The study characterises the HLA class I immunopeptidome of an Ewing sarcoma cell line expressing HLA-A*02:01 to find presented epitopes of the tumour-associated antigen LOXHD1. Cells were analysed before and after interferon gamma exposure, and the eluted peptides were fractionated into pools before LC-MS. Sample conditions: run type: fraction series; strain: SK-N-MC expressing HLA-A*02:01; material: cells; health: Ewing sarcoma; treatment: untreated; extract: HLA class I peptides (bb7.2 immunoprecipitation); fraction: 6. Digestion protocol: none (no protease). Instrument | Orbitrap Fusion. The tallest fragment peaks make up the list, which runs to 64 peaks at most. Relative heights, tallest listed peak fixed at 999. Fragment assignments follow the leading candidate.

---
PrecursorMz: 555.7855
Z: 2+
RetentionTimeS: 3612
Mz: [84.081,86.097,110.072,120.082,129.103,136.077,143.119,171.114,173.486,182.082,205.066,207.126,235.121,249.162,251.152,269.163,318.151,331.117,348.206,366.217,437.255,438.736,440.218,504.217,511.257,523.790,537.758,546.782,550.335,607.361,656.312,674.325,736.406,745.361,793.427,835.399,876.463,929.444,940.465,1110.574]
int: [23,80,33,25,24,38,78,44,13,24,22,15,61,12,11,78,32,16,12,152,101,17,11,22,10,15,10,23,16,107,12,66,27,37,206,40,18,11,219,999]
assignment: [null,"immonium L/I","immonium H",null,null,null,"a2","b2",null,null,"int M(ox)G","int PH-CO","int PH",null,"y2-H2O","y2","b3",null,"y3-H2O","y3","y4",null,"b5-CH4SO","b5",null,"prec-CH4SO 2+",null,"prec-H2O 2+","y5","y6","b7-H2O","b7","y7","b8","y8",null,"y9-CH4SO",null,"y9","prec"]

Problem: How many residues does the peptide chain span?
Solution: The peptide has 11 residues.

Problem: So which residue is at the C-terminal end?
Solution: The residue is leucine or isoleucine (L/I).

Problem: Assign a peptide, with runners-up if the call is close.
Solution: GLM(ox)GEGLAPHL
P(correct): 0.99

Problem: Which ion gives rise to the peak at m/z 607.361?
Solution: The peak at m/z 607.361 is the ion y6, which here means the last 6 residues (GLAPHL), charge 1+.

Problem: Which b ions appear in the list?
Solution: b2, b3, b5, b7 and b8.

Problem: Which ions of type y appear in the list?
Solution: y2, y3, y4, y5, y6, y7, y8 and y9.

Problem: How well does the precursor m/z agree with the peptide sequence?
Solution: The calculated m/z comes out at 555.7842, for an error of +2.3 ppm.